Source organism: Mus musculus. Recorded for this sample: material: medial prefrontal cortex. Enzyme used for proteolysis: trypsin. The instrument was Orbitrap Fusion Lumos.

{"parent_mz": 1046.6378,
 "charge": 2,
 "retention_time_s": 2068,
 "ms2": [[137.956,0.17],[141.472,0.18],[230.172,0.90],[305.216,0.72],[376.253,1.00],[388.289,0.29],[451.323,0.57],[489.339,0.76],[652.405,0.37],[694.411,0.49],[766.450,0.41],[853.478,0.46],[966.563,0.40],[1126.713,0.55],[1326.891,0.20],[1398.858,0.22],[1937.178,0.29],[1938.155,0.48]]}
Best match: [TMTpro]-ALYNSIK[TMTpro]NEK[TMTpro], confident
Chemical formula: C76[13C]21H161N17[15N]6O26
Calculated mass: 2091.2510 Da
Intensity explained: 70%
Bond coverage: 8 of 9
Source protein: PH and SEC7 domain-containing protein 3 (Psd3, Q2PFD7)
Position in protein: 715-724
Observed mass: 2091.261 Da
Order not fixed by the main ion series: N8-E9
Peak identities: 451.323 [y1+], 694.411 [y3+], 1126.713 [y4+], 376.253 [b1+], 489.339 [b2+], 652.405 [b3+], 766.450 [b4+], 853.478 [b5+], 966.563 [b6+], 1398.858 [b7+], 305.216 [cleaved tag]